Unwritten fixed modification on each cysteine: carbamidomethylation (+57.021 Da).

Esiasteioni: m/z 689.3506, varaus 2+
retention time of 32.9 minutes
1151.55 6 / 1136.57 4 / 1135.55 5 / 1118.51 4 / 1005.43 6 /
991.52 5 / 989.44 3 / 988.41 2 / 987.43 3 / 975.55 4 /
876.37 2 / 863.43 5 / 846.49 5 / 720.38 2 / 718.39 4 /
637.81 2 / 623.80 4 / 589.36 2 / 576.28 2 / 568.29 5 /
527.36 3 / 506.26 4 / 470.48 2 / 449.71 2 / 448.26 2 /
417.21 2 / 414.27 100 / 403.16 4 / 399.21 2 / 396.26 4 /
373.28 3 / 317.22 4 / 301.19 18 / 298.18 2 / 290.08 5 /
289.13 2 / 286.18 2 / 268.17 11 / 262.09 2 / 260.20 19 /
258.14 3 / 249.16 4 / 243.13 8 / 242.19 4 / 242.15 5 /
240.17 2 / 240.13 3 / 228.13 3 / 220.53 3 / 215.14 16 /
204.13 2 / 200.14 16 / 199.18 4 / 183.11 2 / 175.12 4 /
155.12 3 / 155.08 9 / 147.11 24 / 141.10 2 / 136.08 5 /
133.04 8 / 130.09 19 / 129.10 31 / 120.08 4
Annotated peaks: 129.10: y1-H2O, 130.09: y1-NH3, 133.04: imm. C(cam), 147.11: y1, 215.14: a2, 242.19: y2-H2O, 243.13: b2, 260.20: y2, 286.18: y5-H2O 2+, 373.28: y3, 403.16: b3, 568.29: y9 2+, 589.36: y5, 623.80: y10-H2O 2+, 846.49: y7, 876.37: b7, 975.55: y8, 988.41: b8-NH3, 1005.43: b8, 1118.51: b9
What it could be:
1. LECEKESEILK, near certain, 99%
Modifications: only the fixed ones
Calculated monoisotopic mass: 1376.6857 Da
Precursor error: +0.7 ppm
Share of listed intensity explained: 38%
Cleavages seen: 8 of 10
Precursor neutral mass: 1376.687 Da
Order taken from the database: L1-E2, K5-E6

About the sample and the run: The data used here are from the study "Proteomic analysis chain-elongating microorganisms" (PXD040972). A chain-elongating enrichment culture dominated by Clostridium kluyveri was grown in batch bioreactors with ethanol as the only substrate (or with added acetate or butyrate) to test whether the catabolic stoichiometry shifts, for example to direct ethanol-to-hexanoate conversion. Whole-cell shotgun proteomics compared biomass from the inoculum with samples taken at the start of later metabolic phases of the ethanol-only batch, each injected in technical replicate. Experimental condition: organism: Clostridium kluyveri-dominated enrichment culture; material: cell pellet; medium: mineral medium. The proteins were cleaved with trypsin. Spectra from Q Exactive, fragmentation method HCD.